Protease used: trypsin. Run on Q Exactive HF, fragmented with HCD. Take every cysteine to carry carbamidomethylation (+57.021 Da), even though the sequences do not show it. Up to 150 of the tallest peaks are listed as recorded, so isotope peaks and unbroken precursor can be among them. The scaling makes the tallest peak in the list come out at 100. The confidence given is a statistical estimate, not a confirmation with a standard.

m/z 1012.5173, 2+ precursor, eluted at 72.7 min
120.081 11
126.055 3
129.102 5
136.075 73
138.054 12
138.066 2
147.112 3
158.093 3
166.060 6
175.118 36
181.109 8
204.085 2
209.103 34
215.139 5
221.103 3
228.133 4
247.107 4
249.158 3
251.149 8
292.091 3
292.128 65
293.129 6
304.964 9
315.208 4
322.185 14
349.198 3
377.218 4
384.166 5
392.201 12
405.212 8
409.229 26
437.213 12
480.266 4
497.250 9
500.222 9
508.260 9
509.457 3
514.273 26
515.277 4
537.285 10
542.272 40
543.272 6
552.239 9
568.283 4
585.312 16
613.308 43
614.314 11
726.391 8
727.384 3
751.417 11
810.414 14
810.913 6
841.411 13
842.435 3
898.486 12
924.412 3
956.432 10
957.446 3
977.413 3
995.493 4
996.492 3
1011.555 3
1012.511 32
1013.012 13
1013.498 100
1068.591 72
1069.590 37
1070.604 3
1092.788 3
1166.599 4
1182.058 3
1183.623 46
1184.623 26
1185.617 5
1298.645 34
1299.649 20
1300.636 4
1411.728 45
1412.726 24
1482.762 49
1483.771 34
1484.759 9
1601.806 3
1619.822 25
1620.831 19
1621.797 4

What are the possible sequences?
GAYIHALDN[Deamidated]GLFTLGAPHR [99%]

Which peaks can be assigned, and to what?
imm. F 120.08, imm. Y 136.08, y(1)-NH3 158.09, y(1) 175.12, internal HA-CO 181.11, internal HA 209.10, internal TL 215.14, internal IH 251.15, b(3) 292.13, b(3) isotope 293.13, internal IHA 322.19, a(4) 377.22, y(3)-NH3 392.20, b(4) 405.21, y(3) 409.23, internal HALD 437.21, y(4) 480.27, a(5) 514.27, a(5) isotope 515.28, y(5) 537.29, b(5) 542.27, b(5) isotope 543.27, a(6) 585.31, b(6) 613.31, b(6) isotope 614.31, b(7) 726.39, y(7) 751.42, y(15)²⁺ 810.41, y(15)²⁺ isotope 810.91, b(8) 841.41, y(8) 898.49, prec²⁺ 1012.51, prec²⁺ isotope 1013.01, y(10) 1068.59, y(10) isotope 1069.59, y(11)-NH3 1166.60, y(11) 1183.62, y(11) isotope 1184.62, y(11) 2nd isotope 1185.62, y(12) 1298.65, y(12) isotope 1299.65, y(13) 1411.73, y(13) isotope 1412.73, y(14) 1482.76, y(14) isotope 1483.77, y(15)-H2O 1601.81, y(15) 1619.82, y(15) isotope 1620.83

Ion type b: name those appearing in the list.
b3, b4, b5, b6, b7 and b8.

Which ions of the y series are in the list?
y1, y3, y4, y5, y7, y8, y10, y11, y12, y13, y14 and y15.

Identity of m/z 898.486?
You are looking at y(8) at m/z 898.486, which corresponds to the last 8 residues (FTLGAPHR), charge 1+.

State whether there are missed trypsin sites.
No missed sites.